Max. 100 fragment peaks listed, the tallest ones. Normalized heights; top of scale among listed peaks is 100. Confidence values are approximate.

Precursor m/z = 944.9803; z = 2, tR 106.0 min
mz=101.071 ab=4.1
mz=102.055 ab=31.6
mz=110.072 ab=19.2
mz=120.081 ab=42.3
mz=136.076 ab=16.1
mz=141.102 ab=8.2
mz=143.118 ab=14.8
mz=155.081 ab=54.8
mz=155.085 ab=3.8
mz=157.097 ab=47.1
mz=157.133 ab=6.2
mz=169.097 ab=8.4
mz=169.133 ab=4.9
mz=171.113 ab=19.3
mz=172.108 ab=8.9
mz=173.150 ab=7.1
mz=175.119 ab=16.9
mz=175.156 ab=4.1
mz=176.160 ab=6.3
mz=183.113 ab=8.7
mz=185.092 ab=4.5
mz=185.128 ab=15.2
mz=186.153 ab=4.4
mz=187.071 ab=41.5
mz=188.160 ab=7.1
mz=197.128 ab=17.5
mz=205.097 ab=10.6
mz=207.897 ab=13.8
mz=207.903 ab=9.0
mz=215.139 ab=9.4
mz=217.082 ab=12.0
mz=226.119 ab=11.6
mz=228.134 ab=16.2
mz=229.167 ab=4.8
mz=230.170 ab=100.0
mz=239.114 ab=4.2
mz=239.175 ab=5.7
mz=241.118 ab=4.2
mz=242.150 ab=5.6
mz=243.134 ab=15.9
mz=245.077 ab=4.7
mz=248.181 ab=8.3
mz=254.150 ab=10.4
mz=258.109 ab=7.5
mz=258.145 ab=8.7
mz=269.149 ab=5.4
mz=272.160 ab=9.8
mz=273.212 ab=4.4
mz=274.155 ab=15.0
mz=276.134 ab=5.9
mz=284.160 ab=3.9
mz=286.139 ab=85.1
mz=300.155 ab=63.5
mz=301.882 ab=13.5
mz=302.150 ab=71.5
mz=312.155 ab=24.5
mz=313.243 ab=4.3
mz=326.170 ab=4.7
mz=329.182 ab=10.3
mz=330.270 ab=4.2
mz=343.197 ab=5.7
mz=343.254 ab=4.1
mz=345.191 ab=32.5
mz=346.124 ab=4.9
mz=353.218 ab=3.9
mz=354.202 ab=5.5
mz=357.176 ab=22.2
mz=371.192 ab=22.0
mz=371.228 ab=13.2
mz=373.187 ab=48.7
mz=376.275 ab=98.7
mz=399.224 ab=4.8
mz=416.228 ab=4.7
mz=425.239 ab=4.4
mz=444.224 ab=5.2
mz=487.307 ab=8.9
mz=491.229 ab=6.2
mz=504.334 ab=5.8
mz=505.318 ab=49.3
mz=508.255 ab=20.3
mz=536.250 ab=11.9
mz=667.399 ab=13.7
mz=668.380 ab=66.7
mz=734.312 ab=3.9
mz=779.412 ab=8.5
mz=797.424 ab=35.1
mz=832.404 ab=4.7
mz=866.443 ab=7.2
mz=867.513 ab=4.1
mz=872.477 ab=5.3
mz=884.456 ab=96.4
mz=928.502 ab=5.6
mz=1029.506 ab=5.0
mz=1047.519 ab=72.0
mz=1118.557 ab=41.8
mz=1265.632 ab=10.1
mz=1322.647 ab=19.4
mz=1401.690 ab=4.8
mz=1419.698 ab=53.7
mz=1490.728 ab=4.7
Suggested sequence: VGEIAPGFAYSEYEK(tmt)
Match confidence: almost certain, 99%
Close rivals: none close
Mods: a TMT 6/10/11-plex tag on K15 | Intensity explained: 73% | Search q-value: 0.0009 | Taxon: Mus musculus | Neutral mass: 1887.946 Da | Residues the ladder does not order: V1-G2
Assigned peaks: E immonium 102.055 | F immonium 120.081 | Y immonium 136.076 | internal AP-CO 141.102 | internal PG 155.081 | b2 157.097 | internal IA-CO 157.133 | internal AP 169.097 | internal IA 185.128 | internal GE 187.071 | internal GF 205.097 | internal EI-CO 215.139 | internal SE 217.082 | internal APG 226.119 | intact tag 230.170 | internal EI 243.134 | a3 258.145 | internal GFA 276.134 | b3 286.139 | internal GEI 300.155 | internal PGF 302.150 | internal GEIA 371.192 | a4 371.228 | internal APGF 373.187 | y1 376.275 | b4 399.224 | y2-H2O 487.307 | y2 505.318 | internal PGFAY 536.250 | y3 668.380 | y4-H2O 779.412 | y4 797.424 | y5-H2O 866.443 | y5 884.456 | y6-H2O 1029.506 | y6 1047.519 | y7 1118.557 | y8 1265.632 | y9 1322.647 | y10-H2O 1401.690 | y10 1419.698 | y11 1490.728

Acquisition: Source organism: Mus musculus. Digested with trypsin. Fragmentation by HCD; spectra measured on Q Exactive HF.